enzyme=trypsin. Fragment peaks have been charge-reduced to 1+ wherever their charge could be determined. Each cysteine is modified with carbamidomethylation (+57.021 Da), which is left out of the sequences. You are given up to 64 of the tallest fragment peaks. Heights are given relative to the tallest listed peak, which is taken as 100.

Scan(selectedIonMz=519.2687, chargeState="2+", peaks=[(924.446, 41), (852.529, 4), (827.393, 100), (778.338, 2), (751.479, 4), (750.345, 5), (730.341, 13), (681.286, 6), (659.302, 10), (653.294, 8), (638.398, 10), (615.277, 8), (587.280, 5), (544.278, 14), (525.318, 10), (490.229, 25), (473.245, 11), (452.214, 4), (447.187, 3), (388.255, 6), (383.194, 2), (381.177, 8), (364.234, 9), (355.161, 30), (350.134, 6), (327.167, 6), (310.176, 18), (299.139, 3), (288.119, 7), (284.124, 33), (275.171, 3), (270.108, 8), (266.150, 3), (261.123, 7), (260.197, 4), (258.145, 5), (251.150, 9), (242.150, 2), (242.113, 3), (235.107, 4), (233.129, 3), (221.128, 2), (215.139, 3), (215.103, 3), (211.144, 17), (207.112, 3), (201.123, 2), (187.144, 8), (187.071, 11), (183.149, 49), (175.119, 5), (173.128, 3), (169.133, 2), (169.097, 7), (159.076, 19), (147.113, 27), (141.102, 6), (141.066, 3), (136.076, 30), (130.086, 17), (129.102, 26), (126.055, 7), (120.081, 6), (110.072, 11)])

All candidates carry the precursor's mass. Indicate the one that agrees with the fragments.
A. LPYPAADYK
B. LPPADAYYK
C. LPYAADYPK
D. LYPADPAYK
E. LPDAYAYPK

Best fit: B
A count of matched b and y ions gives 5 for A, 9 for B, 4 for C, 3 for D and 4 for E.

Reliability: near certain, 99%
Annotation: 147.11 y1 +K; 310.18 y2 +Y; 473.25 y3 +Y; 544.28 y4 +A; 659.30 y5 +D; 730.34 y6 +A; 827.39 y7 +P; 924.45 y8 +P; 211.14 b2 +LP; 129.10 y1-H2O; 130.09 y1-NH3; 183.15 a2; 141.10 int PA-CO; 159.08 int AD-CO; 169.10 int PA; 187.07 int AD; 207.11 int AY-CO; 235.11 int AY; 266.15 int PPA; 284.12 int PAD; 350.13 int DAY; 355.16 int PADA; 381.18 int PPAD; 452.21 int PPADA; 615.28 int PPADAY; 681.29 int PADAYY; 136.08 imm Y